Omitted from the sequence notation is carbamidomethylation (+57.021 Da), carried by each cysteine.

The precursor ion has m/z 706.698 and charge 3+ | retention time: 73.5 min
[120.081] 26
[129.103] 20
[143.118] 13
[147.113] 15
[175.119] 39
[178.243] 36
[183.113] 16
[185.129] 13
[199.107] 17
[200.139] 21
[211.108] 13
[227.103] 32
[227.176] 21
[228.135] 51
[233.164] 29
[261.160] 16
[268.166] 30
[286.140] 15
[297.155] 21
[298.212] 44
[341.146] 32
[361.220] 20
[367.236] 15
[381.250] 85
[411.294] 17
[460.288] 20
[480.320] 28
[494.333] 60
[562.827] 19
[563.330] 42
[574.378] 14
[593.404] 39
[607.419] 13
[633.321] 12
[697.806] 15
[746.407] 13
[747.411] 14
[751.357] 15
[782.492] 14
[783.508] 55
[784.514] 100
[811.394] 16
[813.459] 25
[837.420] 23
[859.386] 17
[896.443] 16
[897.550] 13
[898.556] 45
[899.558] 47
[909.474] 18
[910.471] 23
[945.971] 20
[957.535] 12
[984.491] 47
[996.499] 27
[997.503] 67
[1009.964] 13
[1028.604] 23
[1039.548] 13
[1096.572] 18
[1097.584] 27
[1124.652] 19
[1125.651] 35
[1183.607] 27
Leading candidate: VQVAVNSDAHIFSSVGNFAR 90%
Modifications: none; Calculated mass: 2117.0654 Da; From protein: PHP-like protein (Moth_2491, Q2RFL6); Residues: 187-206; Organism: Moorella thermoacetica; Neutral mass: 2117.072 Da
Peak labels:
120.08	imm. F
175.12	y1
200.14	a2
211.11	b2-NH3
228.14	b2
811.39	y15²⁺
837.42	y8
896.44	y17²⁺
945.97	y18²⁺
984.49	y9
1097.58	y10
Likely also present: AGVSVSYLSEIER (2+, m/z 705.37): y5 633.32, y6 746.41, y7 909.47, y8 996.50

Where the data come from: Source organism: Moorella thermoacetica ATCC 39073. Recorded for this sample: strain: ATCC 39073. Digestion was done with trypsin. Tandem mass spectra were obtained on Orbitrap Fusion Lumos by means of HCD fragmentation.